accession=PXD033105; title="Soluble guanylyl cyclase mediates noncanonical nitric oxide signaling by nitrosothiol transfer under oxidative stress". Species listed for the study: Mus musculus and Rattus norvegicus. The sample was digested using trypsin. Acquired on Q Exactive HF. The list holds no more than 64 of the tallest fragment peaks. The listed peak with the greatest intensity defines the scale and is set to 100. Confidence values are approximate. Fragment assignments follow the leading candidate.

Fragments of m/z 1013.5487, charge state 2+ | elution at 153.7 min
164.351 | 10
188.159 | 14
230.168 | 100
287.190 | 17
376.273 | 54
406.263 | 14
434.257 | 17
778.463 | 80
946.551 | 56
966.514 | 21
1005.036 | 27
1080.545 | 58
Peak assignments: [(376.27, "y1"), (778.46, "y5"), (946.55, "y7"), (287.19, "b1"), (434.26, "b2"), (1080.55, "b9"), (406.26, "a2"), (1005.04, "prec-NH3²⁺"), (230.17, "cleaved tag")]
Sequences that fit:
#1 (+229.16)-GFGTSSSLNPAPSAFK(+229.16) [strong]
Mods: a TMT 6/10/11-plex tag on the N-terminus and a TMT 6/10/11-plex tag on K16
Elemental formula: C86[13C]8H146N20[15N]2O27
Precursor error: -5.3 ppm
Intensity explained: 90%
Cleavages seen: 5 of 15
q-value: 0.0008
Neutral mass: 2025.083 Da
Order not shown by the fragments: G3-N9, P10-A11, P12-F15